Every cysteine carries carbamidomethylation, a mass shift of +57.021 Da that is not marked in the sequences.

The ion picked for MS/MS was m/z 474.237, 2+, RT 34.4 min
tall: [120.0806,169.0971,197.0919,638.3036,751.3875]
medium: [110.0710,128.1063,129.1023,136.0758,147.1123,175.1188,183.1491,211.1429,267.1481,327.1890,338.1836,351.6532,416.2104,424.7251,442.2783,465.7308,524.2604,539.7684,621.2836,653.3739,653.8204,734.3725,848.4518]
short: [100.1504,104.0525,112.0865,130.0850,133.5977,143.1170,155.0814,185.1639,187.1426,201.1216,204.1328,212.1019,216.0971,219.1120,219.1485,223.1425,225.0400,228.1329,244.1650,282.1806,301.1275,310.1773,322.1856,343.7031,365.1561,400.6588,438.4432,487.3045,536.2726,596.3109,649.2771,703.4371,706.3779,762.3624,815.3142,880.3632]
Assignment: (ac)-GPLNWYR (very likely, 90%)
Mods: acetylation on the N-terminus
Molecular formula: C45H62N12O11
Calculated monoisotopic mass: 946.4661 Da
Backbone bonds with an ion: 6 of 6
Species: Homo sapiens
Residues the ladder does not order: none
Ions assigned: 112.0865: R-NH3 immonium | 136.0758: Y immonium | 169.0971: a2 | 175.1188: y1 | 183.1491: internal PL-CO | 197.0919: b2 | 211.1429: internal PL | 228.1329: internal LN | 282.1806: a3 | 301.1275: internal NW | 310.1773: b3 | 338.1836: y2 | 416.2104: y6-NH3^2 | 424.7251: y6^2 | 465.7308: precursor-NH3^2 | 524.2604: y3 | 621.2836: y4-NH3 | 638.3036: y4 | 751.3875: y5

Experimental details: The sample was obtained from Homo sapiens. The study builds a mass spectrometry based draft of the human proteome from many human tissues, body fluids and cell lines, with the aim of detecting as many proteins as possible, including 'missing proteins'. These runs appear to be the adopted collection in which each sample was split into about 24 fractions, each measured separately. Cleaved with trypsin. Fragmentation: HCD.